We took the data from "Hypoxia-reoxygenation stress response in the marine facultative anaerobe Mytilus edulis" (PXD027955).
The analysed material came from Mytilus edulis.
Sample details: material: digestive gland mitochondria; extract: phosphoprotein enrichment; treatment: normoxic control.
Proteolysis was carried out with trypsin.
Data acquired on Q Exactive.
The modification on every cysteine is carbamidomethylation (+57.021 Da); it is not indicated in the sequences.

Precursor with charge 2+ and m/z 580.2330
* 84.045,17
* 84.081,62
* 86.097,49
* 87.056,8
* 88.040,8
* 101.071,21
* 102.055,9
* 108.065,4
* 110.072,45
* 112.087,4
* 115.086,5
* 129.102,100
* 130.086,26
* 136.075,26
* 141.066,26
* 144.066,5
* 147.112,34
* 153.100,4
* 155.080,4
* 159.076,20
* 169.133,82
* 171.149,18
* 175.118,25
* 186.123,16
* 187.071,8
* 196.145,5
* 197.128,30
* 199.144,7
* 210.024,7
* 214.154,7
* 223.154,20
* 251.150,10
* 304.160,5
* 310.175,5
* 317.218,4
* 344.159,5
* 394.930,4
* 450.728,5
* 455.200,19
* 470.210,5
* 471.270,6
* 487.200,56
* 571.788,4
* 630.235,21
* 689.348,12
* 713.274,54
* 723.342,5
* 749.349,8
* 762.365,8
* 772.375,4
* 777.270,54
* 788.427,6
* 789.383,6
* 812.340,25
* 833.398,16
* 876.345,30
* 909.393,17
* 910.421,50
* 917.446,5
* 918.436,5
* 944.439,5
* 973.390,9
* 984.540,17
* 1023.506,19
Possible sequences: {"ADPVM[Oxidation]CCYK": "99%"}
Modifications: oxidation on M5
Monoisotopic mass: 1158.4508 Da
Share of listed intensity explained: 48%
Backbone bonds with an ion: 7 of 8
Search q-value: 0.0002
Organism: Mytilus edulis
Stretches of unproven order: A1-D2
Assigned peaks: Imm-K-NH3 = 84.081 | Imm-D = 88.040 | y1-H2O = 129.102 | y1-NH3 = 130.086 | Imm-Y = 136.075 | y1 = 147.112 | a2 = 159.076 | b2 = 187.071 | y2 = 310.175 | y7-CH4SO++ = 455.200 | y3 = 470.210 | y7++ = 487.200 | y4 = 630.235 | y5-CH4SO = 713.274 | y5 = 777.270 | y6-CH4SO = 812.340 | y6 = 876.345 | y7-CH4SO = 909.393 | y7 = 973.390